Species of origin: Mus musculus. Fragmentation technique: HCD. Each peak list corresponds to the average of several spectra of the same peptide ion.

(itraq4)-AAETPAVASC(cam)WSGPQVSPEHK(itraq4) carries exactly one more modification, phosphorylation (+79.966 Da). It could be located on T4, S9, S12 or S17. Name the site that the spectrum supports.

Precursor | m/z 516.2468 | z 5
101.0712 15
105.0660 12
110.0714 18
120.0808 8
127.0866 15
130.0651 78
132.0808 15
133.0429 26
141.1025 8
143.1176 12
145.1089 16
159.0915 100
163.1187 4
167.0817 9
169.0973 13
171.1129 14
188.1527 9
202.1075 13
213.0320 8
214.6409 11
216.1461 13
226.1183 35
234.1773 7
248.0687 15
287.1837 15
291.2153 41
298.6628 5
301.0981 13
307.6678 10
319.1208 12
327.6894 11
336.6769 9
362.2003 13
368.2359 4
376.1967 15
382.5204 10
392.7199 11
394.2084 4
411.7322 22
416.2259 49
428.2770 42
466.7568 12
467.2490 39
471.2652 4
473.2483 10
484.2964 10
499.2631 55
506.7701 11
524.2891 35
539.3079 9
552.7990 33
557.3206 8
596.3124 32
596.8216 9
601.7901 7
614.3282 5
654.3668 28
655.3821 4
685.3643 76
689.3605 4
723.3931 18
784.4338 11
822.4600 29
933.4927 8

S17, not S12, is consistent with y8+++ at 382.5204 and y9++ at 601.7901. There is a fit between y8+++ at 382.5204 and y9++ at 601.7901 and S17, and none between y8+++ at 382.5204 and y9++ at 601.7901 and S9. The observation of y8+++ at 382.5204, b6+ at 685.3643 and b7+ at 784.4338 is consistent with S17 and inconsistent with T4. site: S17 | peptide: (itraq4)-AAETPAVASC(cam)WSGPQVS(ph)PEHK(itraq4).

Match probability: 99%
Marked peaks: immonium Q (101.0712), immonium H (110.0714), immonium C(cam) (133.0429), internal-PA-CO (141.1025), internal-AV-CO (143.1176), cleaved tag (145.1089), immonium W (159.0915), internal-PA (169.0973), internal-AV (171.1129), a1+ (188.1527), y2++ (214.6409), b1+ (216.1461), internal-PQ (226.1183), internal-SC(cam) (248.0687), b2+ (287.1837), y1+ (291.2153), y4++ (327.6894), y5-H3PO4++ (362.2003), y8+++ (382.5204), y6-H3PO4++ (411.7322), b3+ (416.2259), y2+ (428.2770), b4-H2O+ (499.2631), y8-H3PO4++ (524.2891), y3-H2O+ (539.3079), y9-H3PO4++ (552.7990), y3+ (557.3206), b5-H2O+ (596.3124), y9++ (601.7901), b5+ (614.3282), y4+ (654.3668), b6+ (685.3643), y11-H3PO4++ (689.3605), y5-H3PO4+ (723.3931), b7+ (784.4338), y6-H3PO4+ (822.4600)